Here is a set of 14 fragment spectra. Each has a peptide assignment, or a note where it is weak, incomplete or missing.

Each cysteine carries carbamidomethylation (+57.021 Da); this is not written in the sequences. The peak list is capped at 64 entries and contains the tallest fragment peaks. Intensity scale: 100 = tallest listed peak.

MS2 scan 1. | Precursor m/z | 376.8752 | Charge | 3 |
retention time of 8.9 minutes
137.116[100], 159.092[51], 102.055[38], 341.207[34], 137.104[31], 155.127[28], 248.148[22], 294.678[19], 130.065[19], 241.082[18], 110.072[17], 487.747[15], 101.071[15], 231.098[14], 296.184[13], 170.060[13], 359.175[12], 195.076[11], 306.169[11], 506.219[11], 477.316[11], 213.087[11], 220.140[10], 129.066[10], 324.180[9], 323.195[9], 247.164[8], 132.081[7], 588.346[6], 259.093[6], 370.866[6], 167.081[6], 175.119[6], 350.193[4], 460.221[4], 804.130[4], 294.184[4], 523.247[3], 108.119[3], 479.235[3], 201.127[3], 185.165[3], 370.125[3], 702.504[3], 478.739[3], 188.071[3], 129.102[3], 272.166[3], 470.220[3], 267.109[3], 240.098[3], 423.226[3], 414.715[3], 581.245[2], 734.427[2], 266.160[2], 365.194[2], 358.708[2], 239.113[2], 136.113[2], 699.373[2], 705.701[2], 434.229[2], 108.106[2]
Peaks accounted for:
101.07	imm(Q)
102.06	imm(E)
137.12	y1-H2O
155.13	y1
159.09	imm(W)
248.15	b2-H2O
266.16	b2
294.68	y4-NH3(2+)
323.20	y2-H2O
324.18	y2-NH3
341.21	y2
358.71	y5-H2O(2+)
423.23	y6-H2O(2+)
477.32	y3
478.74	b7-H2O(2+)
479.24	b7-NH3(2+)
487.75	b7(2+)
588.35	y4-NH3
Rank 1: K[Label:13C(6)15N(2)]EEEQK[Label:13C(6)15N(2)]WK[Label:13C(6)15N(2)] 0.99
PTMs: a heavy SILAC label on K1, a heavy SILAC label on K6 and a heavy SILAC label on K8; Calculated monoisotopic mass: 1127.6037 Da; Error: +0.0 ppm; Taxon: Homo sapiens

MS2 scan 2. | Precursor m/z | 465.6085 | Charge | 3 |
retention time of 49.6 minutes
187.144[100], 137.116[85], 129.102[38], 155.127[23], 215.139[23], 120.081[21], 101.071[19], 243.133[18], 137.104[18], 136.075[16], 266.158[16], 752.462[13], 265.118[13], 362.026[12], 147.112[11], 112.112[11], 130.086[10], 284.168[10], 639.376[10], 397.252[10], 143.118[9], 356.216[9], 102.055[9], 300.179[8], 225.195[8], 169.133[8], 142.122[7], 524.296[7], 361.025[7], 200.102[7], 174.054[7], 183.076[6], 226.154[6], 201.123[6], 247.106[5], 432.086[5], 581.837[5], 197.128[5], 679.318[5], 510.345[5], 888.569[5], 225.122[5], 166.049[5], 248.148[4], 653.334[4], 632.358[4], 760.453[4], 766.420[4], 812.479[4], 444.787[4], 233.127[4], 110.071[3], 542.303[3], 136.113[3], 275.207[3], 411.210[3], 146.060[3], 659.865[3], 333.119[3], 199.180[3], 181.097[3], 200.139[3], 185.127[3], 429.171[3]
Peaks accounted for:
102.06	imm(E)
136.08	imm(Y)
137.12	y1-H2O
155.13	y1
187.14	a2
197.13	b2-H2O
215.14	b2
266.16	y2-H2O
284.17	y2
356.22	internal IEI
397.25	y3
444.79	y7(2+)
542.30	internal LEYK[Label:13C(6)15N(2)]
581.84	y9-H2O(2+)
639.38	y5
752.46	y6
888.57	y7
Rank 1: TLEYK[Label:13C(6)15N(2)]IEILEK[Label:13C(6)15N(2)] 0.99
PTMs: a heavy SILAC label on K5 and a heavy SILAC label on K11; Calculated monoisotopic mass: 1393.8039 Da; Error: -0.2 ppm; Taxon: Homo sapiens

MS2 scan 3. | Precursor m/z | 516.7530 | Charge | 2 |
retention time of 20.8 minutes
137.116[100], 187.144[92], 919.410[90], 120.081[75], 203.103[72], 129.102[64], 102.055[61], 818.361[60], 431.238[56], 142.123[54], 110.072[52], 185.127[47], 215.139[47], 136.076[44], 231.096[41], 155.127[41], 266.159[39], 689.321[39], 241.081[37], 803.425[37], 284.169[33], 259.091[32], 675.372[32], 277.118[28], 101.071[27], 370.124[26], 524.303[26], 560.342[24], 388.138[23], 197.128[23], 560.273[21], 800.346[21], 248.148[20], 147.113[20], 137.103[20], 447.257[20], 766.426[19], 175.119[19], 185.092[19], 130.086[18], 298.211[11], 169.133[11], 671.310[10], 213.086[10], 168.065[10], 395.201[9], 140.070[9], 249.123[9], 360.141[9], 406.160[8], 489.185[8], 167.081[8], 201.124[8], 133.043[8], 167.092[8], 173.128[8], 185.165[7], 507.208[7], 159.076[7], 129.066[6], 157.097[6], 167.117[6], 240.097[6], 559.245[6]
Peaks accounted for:
102.06	imm(E)
120.08	imm(F)
137.12	y1-H2O
155.13	y1
187.14	a2
197.13	b2-H2O
215.14	b2
266.16	y2-H2O
284.17	y2
360.14	internal TEE
406.16	internal EEF
431.24	y3
489.19	internal TEEE
560.27	y4
671.31	y5-H2O
689.32	y5
800.35	y6-H2O
818.36	y6
919.41	y7
Rank 1: ITEEEFEK[Label:13C(6)15N(2)] 0.99
PTMs: a heavy SILAC label on K8; Calculated monoisotopic mass: 1031.4903 Da; Error: +1.2 ppm; Taxon: Homo sapiens

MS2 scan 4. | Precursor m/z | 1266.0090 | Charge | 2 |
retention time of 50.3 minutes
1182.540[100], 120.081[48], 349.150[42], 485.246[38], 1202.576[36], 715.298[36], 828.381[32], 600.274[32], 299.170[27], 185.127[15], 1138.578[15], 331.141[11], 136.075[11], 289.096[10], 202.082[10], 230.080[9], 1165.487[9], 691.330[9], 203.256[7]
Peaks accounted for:
120.08	imm(F)
136.08	imm(Y)
185.13	y1
202.08	b2
289.10	internal CQ
299.17	y2
331.14	b3-H2O
349.15	b3
485.25	y3
600.27	y4
715.30	y5
828.38	y6
1165.49	y18(2+)
1182.54	y9
Rank 1: NSFYM[Oxidation]GTCQDEPEQLDDWNR[Label:13C(6)15N(4)] 0.90
PTMs: oxidation on M5 and a heavy SILAC label on R20; Calculated monoisotopic mass: 2530.0041 Da; Error: -0.2 ppm; Taxon: Homo sapiens

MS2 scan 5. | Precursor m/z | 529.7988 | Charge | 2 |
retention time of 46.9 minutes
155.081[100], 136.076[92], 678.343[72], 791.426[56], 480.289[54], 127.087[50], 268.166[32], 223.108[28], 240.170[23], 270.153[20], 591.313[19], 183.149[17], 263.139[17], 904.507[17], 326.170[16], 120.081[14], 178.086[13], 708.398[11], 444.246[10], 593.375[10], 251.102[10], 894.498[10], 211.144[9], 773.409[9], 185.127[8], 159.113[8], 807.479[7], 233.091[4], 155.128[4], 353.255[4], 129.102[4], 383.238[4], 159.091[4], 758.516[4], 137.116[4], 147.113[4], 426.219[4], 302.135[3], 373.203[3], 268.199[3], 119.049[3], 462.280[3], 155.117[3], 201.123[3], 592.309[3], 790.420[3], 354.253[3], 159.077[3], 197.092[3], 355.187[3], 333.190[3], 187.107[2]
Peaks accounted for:
120.08	imm(F)
127.09	a2
155.08	b2
159.08	internal AS
183.15	internal PI-CO
185.13	y1
201.12	internal LS
211.14	internal PI
240.17	a3
268.17	b3
373.20	y3
444.25	y4
591.31	y5
678.34	y6
773.41	b8
791.43	y7
904.51	y8
Rank 1: GPILSFASTR[Label:13C(6)15N(4)] 0.99
PTMs: a heavy SILAC label on R10; Calculated monoisotopic mass: 1057.5796 Da; Error: +3.3 ppm; Taxon: Homo sapiens

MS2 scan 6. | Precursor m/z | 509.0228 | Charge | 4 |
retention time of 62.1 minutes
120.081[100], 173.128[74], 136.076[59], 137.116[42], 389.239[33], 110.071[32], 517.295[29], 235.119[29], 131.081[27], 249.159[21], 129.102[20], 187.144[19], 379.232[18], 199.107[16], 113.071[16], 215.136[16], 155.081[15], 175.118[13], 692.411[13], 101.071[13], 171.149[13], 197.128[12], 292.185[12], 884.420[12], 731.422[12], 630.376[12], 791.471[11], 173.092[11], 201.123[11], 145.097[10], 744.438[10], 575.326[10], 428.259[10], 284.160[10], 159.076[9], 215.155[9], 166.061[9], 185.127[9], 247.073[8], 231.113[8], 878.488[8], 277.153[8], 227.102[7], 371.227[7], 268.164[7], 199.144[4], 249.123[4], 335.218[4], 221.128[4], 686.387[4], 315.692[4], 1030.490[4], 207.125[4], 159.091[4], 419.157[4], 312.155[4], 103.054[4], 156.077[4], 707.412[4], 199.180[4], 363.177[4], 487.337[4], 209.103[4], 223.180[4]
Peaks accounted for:
110.07	imm(H)
120.08	imm(F)
131.08	a2
136.08	imm(Y)
137.12	y1-H2O
159.08	b2
292.19	y2
315.69	y6(2+)
363.18	internal GAPH
371.23	y3-H2O
389.24	y3
517.30	y5
630.38	y6
731.42	y7
878.49	y8
Rank 1: GTYIHALDNGLFTLGAPHK[Label:13C(6)15N(2)] 0.90
PTMs: a heavy SILAC label on K19; Calculated monoisotopic mass: 2032.0622 Da; Error: -0.0 ppm; Taxon: Homo sapiens

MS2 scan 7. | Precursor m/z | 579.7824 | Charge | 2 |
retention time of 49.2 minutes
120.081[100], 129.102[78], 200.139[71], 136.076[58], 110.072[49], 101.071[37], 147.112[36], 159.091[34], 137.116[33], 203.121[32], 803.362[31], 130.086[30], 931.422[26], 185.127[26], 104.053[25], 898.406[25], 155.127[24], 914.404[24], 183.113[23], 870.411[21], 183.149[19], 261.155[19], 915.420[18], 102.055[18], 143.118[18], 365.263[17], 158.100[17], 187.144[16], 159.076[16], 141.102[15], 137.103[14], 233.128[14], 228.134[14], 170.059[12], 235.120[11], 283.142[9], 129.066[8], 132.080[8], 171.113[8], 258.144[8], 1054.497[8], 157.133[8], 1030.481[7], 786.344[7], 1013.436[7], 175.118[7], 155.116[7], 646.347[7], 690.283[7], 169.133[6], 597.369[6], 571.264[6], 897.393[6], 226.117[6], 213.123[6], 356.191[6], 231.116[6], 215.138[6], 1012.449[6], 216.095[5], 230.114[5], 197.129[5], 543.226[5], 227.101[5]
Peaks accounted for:
101.07	imm(Q)
104.05	imm(M)
120.08	imm(F)
129.10	y1-H2O
130.09	y1-NH3
147.11	y1
200.14	a2
228.13	b2
261.16	y2
356.19	b3
543.23	y4
571.26	p-NH3(2+)
690.28	y5
786.34	y6-NH3
803.36	y6
870.41	a7
898.41	b7
914.40	y7-NH3
931.42	y7
1012.45	b8
Rank 1: NLQLFMENK and a sodium ion in place of a proton (+21.982 Da), position not fixed by the fragments 0.90

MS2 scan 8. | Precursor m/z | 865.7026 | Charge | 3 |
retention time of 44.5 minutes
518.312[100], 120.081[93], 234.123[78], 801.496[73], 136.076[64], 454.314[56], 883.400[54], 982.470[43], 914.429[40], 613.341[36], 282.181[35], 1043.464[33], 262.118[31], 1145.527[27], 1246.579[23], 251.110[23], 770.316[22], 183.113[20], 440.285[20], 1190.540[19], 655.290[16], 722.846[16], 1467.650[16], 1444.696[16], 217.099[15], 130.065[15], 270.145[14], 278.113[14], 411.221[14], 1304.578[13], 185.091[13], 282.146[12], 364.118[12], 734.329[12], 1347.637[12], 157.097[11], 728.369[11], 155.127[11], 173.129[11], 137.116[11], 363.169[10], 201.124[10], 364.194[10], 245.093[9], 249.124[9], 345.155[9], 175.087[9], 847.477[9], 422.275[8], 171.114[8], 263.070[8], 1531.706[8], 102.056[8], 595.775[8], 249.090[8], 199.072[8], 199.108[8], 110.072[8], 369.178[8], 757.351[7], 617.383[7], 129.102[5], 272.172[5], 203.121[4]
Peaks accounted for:
102.06	imm(E)
120.08	imm(F)
136.08	imm(Y)
137.12	y1-H2O
155.13	y1
234.12	a2
245.09	b2-NH3
262.12	b2
345.16	b3-H2O
363.17	b3
364.12	internal TM[Oxidation]D
595.78	y9(2+)
613.34	y4
728.37	y5
734.33	y11(2+)
914.43	y7
1043.46	y8
1190.54	y9
1304.58	y10
1467.65	y11
Rank 1: NFTM[Oxidation]DTESSVYNFEGEDYR[Label:13C(6)15N(4)]EK[Label:13C(6)15N(2)] 0.99
PTMs: oxidation on M4, a heavy SILAC label on R19 and a heavy SILAC label on K21; Calculated monoisotopic mass: 2594.0874 Da; Error: -0.5 ppm; Taxon: Homo sapiens

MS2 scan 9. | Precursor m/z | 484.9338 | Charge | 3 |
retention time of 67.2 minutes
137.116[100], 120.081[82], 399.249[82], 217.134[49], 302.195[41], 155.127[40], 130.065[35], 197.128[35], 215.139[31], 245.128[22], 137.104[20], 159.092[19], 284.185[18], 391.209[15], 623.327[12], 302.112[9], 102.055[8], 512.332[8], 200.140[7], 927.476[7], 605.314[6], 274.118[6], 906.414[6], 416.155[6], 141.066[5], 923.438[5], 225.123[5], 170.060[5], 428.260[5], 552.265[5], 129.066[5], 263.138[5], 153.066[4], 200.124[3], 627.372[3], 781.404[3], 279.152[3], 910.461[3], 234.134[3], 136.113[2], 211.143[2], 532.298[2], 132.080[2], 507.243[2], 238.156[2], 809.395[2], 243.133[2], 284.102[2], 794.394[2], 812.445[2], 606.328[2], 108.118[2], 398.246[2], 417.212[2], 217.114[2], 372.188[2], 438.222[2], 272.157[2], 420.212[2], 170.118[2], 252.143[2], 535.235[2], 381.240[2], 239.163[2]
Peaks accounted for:
102.06	a1
120.08	imm(F)
137.12	y1-H2O
155.13	y1
159.09	imm(W)
200.12	y3(2+)
211.14	internal IP
215.14	a2
217.13	internal PF-CO
225.12	b2-H2O
243.13	b2
245.13	internal PF
252.14	internal K[Label:13C(6)15N(2)]D
274.12	internal DW-CO
284.19	y2-H2O
302.11	internal DW
302.20	y2
372.19	b3-H2O
381.24	y3-H2O
399.25	y3
416.16	internal DWN
438.22	internal K[Label:13C(6)15N(2)]DW
512.33	y4
532.30	y8(2+)
552.27	internal K[Label:13C(6)15N(2)]DWN
623.33	b5-H2O
809.40	b6-H2O
812.45	y6
910.46	y7-NH3
923.44	b7-H2O
927.48	y7
Rank 1: ELFK[Label:13C(6)15N(2)]DWNIPFK[Label:13C(6)15N(2)] 0.99
PTMs: a heavy SILAC label on K4 and a heavy SILAC label on K11; Calculated monoisotopic mass: 1451.7784 Da; Error: +0.8 ppm; Taxon: Homo sapiens

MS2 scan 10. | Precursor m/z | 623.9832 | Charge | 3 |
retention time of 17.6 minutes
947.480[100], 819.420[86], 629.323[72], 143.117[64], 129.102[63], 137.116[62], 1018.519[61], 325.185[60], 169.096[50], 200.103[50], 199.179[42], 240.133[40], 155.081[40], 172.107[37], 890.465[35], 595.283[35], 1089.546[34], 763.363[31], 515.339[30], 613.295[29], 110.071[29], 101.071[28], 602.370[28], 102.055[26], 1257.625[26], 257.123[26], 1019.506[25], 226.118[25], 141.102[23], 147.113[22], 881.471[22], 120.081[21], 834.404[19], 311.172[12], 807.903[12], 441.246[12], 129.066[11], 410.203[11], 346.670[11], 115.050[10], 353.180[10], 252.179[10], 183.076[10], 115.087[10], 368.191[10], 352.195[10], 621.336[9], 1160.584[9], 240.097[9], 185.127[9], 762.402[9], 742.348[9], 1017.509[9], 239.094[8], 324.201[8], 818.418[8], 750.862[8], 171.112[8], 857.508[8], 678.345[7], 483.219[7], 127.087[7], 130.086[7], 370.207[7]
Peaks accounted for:
101.07	a1
102.06	imm(E)
115.05	internal GG
129.07	internal AG
137.12	y1-H2O
141.10	internal PA-CO
143.12	internal GI-CO
169.10	internal PA
171.11	internal GI
172.11	a2
183.08	b2-NH3
200.10	b2
240.10	b3-NH3
240.13	internal PAA
252.18	y2
257.12	b3
311.17	internal PAAA
352.20	b4-H2O
353.18	b4-NH3
368.19	internal PAAAG
370.21	b4
410.20	b5-NH3
515.34	y4
595.28	b7-H2O
602.37	y5
613.30	b7
629.32	y13(2+)
742.35	y16-NH3(2+)
750.86	y16(2+)
762.40	y6
763.36	b9-H2O
819.42	y7
834.40	b10-H2O
890.47	y8
947.48	y9
1018.52	y10
1089.55	y11
1160.58	y12
1257.63	y13
Rank 1: QAGIGGEPAAAGAGCSPR[Label:13C(6)15N(4)]PK[Label:13C(6)15N(2)] 0.99
PTMs: a heavy SILAC label on R18 and a heavy SILAC label on K20; Calculated monoisotopic mass: 1868.9282 Da; Error: -0.2 ppm; Taxon: Homo sapiens

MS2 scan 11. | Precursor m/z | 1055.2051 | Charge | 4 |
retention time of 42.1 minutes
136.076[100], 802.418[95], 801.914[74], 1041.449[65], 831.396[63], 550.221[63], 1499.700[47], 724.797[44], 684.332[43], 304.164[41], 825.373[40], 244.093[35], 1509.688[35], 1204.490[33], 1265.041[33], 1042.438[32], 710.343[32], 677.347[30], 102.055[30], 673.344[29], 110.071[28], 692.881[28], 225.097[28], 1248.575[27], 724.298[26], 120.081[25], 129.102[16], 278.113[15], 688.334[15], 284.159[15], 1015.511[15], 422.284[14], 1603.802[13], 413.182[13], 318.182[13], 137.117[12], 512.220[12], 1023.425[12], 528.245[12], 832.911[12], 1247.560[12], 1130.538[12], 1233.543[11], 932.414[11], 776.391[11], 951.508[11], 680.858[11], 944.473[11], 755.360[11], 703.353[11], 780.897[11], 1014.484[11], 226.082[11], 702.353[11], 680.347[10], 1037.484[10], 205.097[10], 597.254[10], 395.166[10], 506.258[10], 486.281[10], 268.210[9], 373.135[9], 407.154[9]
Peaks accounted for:
102.06	imm(E)
110.07	imm(H)
136.08	imm(Y)
137.12	y1-H2O
225.10	b2
268.21	y2
373.14	internal NEE
395.17	b4-H2O
407.15	internal EYN
413.18	b4
422.28	y4-CH4SO
486.28	y4
512.22	b10-H2O(2+)
597.25	b6
684.33	y6-H2O
702.35	y6
710.34	b7
724.30	b13(2+)
724.80	b13(2+) 13C
755.36	y13(2+)
825.37	b8
831.40	y7
944.47	y8
1015.51	y9
1023.43	b10-H2O
1041.45	b10
1130.54	y10
1204.49	b11
1265.04	y22(2+)
Rank 1: HSTSPSLDSEYNEELNEDDSQSDEK[Label:13C(6)15N(2)]DQDAIETDAM[Oxidation]IK[Label:13C(6)15N(2)] 0.90
PTMs: a heavy SILAC label on K25, oxidation on M35 and a heavy SILAC label on K37; Calculated monoisotopic mass: 4216.7845 Da; Error: +1.6 ppm; Taxon: Homo sapiens

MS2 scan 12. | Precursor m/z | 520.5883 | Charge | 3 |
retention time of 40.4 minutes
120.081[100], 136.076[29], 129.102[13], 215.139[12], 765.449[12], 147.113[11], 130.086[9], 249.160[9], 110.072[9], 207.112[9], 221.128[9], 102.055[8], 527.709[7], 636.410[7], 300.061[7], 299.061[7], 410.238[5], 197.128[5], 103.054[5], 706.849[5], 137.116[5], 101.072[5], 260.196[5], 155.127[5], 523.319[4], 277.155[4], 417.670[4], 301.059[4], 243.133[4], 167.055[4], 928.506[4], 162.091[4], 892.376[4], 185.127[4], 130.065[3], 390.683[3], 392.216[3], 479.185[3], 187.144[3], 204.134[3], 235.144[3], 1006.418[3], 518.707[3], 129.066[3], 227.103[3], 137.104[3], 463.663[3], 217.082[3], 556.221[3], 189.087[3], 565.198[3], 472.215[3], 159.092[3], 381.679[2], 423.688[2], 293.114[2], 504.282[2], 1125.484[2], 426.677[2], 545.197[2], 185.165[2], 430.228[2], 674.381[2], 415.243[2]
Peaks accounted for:
101.07	imm(Q)
102.06	imm(E)
120.08	imm(F)
129.10	y1-H2O
130.09	y1-NH3
147.11	y1
204.13	y3(2+)
207.11	a2
260.20	y2
504.28	y4-NH3
706.85	y11(2+)
Rank 1: FSEEQRFN[Deamidated]NFLK 0.35 or FSEEQRFNN[Deamidated]FLK 0.15 or FSEEQ[Deamidated]RFNNFLK 0.05 or something else 0.45
These differ only in where the modification sits.

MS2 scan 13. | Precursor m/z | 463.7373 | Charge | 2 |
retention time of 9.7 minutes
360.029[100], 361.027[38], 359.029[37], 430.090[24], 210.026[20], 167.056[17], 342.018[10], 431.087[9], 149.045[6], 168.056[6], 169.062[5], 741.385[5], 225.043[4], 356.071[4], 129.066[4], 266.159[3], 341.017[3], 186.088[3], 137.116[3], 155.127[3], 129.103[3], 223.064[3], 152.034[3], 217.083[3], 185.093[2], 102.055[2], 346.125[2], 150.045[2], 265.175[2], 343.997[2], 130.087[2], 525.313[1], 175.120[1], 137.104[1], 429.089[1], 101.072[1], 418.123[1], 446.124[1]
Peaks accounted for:
101.07	imm(Q)
102.06	imm(E)
137.12	y1-H2O
155.13	y1
169.06	b2-NH3
186.09	b2
265.18	y2-H2O
266.16	y2-NH3
525.31	y4
741.39	y6
Rank 1: GQSEEIQK[Label:13C(6)15N(2)] 0.55 or something else 0.45

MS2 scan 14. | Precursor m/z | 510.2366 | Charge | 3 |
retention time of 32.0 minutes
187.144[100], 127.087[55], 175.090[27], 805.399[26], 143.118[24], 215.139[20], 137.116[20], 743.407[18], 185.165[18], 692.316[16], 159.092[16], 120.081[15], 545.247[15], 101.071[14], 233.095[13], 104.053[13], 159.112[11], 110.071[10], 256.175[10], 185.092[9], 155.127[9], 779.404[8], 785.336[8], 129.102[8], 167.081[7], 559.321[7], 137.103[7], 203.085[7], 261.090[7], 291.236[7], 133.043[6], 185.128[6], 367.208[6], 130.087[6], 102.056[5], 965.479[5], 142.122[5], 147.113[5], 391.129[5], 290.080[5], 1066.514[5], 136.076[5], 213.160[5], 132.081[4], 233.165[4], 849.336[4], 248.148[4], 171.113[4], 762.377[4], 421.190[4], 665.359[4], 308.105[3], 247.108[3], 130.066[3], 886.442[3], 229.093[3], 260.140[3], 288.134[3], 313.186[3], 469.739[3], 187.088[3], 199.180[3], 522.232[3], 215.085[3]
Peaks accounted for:
102.06	imm(E)
104.05	imm(M)
137.12	y1-H2O
155.13	y1
159.09	imm(W)
175.09	a2
203.09	b2
291.24	y2
665.36	y5
762.38	y6-NH3
779.40	y6
965.48	y7
1066.51	y8
Rank 1: AMEMTWNNMEK[Label:13C(6)15N(2)]K[Label:13C(6)15N(2)] 0.90
PTMs: a heavy SILAC label on K11 and a heavy SILAC label on K12; Calculated monoisotopic mass: 1527.6855 Da; Error: +1.6 ppm; Taxon: Homo sapiens

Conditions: Derived from Homo sapiens. Sample details: strain: HEK293T; material: nuclear extract pull-down; extract: mononucleosome pull-down, in-gel digest; bait: H2AK119ub1 mononucleosome and unmodified H2A mononucleosome mixed. Protease: trypsin. The spectra come from Q Exactive, and fragmentation was by HCD.